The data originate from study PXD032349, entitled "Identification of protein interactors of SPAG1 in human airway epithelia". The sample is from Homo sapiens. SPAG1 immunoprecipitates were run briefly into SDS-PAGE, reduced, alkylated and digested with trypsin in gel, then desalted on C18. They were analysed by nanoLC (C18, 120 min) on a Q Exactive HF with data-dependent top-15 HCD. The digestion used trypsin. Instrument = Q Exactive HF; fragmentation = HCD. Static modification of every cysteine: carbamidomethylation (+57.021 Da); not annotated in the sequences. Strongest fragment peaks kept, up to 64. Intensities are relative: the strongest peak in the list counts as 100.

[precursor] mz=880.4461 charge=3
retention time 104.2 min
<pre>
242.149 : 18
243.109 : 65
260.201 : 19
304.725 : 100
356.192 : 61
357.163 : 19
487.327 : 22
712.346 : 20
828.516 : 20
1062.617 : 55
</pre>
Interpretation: NQLCPVIEASFNGM(+15.99)YADLLQLVK
Estimated confidence: probable
Modified residues: oxidation on M14 | Formula: C117H187N29O36S2 | Matched intensity: 65% | Bond coverage: 6 of 22 | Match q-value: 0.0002 | Protein: BPI fold-containing family B member 1 (BPIFB1, Q8TDL5) | Species: Homo sapiens | Observed mass: 2638.316 Da | Order not shown by the fragments: N1-Q2, C4-V6, I7-M14, Y15-A16, D17-L19, Q20-K23
Fragment assignments:
ion	m/z
y4	487.33
y7	828.52
y9	1062.62
b2	243.11
b3	356.19
b6	712.35
int(QL)	242.15